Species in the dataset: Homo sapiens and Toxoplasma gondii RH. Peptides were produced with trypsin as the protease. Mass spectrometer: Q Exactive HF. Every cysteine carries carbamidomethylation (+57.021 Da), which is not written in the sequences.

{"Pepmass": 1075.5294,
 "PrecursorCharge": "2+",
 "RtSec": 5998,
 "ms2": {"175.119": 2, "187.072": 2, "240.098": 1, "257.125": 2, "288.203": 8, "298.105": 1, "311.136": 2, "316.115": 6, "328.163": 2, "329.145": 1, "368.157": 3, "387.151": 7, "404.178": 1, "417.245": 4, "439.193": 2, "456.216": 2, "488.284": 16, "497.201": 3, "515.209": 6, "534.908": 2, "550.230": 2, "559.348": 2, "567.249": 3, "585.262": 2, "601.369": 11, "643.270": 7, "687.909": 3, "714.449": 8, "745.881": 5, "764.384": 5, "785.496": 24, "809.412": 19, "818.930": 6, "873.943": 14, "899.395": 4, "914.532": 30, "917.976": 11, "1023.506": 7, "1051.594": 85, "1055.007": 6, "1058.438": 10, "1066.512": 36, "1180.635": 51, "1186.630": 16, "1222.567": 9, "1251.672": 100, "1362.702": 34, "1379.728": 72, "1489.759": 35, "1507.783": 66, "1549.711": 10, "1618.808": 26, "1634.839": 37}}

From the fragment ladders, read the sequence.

The precursor sits at m/z 1075.5294 with charge 2+, so the neutral mass is 2149.044 Da.

y ions read from the C-terminal end; the starting point is water plus a proton (19.018):
y1 175.119: +156.101 = R
y2 288.203: +113.084 = L/I
y3 417.245: +129.042 = E
y4 488.284: +71.039 = A
y5 601.369: +113.085 = L/I
y6 714.449: +113.080 = L/I
y7 785.496: +71.047 = A
y8 914.532: +129.036 = E
y9 1051.594: +137.062 = H
y10 1180.635: +129.041 = E
y11 1251.672: +71.037 = A
y12 1379.728: +128.056 = Q
y13 1507.783: +128.055 = Q
Remainder from the last y ion to MH+: 642.27 = an unresolved gap

We read the b series from the N-terminus, starting from a proton (1.007):
b 187.072: +186.065 = possibly W, or A + D, or E + G (order not shown)
b 316.115: +129.043 = E
b 387.151: +71.036 = A
b 515.209: +128.058 = Q
b 643.270: +128.061 = Q
b 899.395: +256.125 = perhaps Q + Q

So far the sequence reads {186.065}EAQQQQAEHEALLAELR, with masses in place of the unread parts. Leu and Ile weigh the same, so both are written L.

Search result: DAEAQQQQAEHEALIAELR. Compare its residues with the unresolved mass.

DA weighs 186.064, for the gap of 186.065.
Whole peptide: calculated 2149.040 Da, measured 2149.044.

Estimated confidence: very strong, 99%
Ion assignments: y1 175.119, y2 288.203, y3 417.245, y4 488.284, y5 601.369, y6 714.449, y7 785.496, y8 914.532, y9 1051.594, y10 1180.635, y11 1251.672, y12 1379.728, y13 1507.783, y16(2+) 917.976, b2 187.072, b3 316.115, b4 387.151, b5 515.209, b6 643.270, b8 899.395, y12-NH3 1362.702, y13-NH3(2+) 745.881, y14-NH3 1618.808, y15-NH3(2+) 873.943, b3-H2O 298.105, b5-H2O 497.201, QQ internal 257.125, EAQ-H2O internal 311.136, AQQ internal 328.163, EAQ internal 329.145